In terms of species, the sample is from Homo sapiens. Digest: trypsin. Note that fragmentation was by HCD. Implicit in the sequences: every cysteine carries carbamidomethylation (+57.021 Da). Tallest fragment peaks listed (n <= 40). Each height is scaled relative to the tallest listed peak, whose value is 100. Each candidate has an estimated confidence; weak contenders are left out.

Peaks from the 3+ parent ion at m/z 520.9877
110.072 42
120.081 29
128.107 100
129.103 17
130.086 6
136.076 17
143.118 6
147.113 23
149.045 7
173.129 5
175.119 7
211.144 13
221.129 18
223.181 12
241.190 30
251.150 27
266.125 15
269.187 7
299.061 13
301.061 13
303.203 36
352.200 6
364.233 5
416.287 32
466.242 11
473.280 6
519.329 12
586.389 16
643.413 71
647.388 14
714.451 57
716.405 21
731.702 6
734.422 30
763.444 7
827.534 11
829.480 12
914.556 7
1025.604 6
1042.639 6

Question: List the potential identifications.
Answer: [Acetyl]-LLIHQSLAGGIIGVK (secure, 99%)

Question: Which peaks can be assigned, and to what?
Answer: 110.072 (imm H), 128.107 (a1), 129.103 (y1-H2O), 130.086 (y1-NH3), 147.113 (y1), 241.190 (a2), 251.150 (IH internal), 266.125 (HQ internal), 269.187 (b2), 303.203 (y3), 364.233 (LIH internal), 416.287 (y4), 466.242 (IHQS internal), 519.329 (b4), 586.389 (y6), 643.413 (y7), 647.388 (b5), 714.451 (y8), 716.405 (b6-H2O), 734.422 (b6), 827.534 (y9), 1025.604 (y11-NH3)